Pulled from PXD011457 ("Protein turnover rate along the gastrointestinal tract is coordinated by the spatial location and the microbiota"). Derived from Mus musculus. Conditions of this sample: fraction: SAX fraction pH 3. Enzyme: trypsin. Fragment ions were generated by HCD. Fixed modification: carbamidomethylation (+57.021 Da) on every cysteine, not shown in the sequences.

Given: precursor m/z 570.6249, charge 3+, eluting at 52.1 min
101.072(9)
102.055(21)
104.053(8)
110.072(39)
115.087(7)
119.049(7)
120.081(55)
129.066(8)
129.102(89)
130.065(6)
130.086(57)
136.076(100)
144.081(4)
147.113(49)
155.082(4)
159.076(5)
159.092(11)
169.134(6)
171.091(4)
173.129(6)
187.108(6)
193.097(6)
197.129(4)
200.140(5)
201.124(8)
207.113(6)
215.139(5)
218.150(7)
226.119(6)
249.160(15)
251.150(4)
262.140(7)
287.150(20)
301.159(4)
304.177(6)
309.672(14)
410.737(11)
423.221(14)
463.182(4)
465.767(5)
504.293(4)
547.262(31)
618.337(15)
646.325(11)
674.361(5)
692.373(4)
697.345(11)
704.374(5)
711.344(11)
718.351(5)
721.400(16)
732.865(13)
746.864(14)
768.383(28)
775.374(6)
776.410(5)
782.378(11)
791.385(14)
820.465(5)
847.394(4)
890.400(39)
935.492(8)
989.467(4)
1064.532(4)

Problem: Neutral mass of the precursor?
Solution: 1708.853 Da, i.e. (m/z − 1.00728) × 3.

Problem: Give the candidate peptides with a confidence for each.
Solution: FRENVEDVFREAAK
Confidence in the match: 99%

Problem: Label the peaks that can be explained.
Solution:
102.06: imm. E
120.08: imm. F
129.10: y(1)-H2O
130.09: y(1)-NH3
144.08: b(2)-NH3++
147.11: y(1)
200.14: y(2)-H2O
201.12: y(2)-NH3
218.15: y(2)
287.15: b(2)-NH3
304.18: b(2)
410.74: y(7)++
547.26: b(4)
618.34: a(5)
646.33: b(5)
704.37: y(6)-NH3
711.34: b(11)++
721.40: y(6)
746.86: b(12)++
775.37: b(6)
782.38: b(13)++
820.47: y(7)
890.40: b(7)
935.49: y(8)
989.47: b(8)
1064.53: y(9)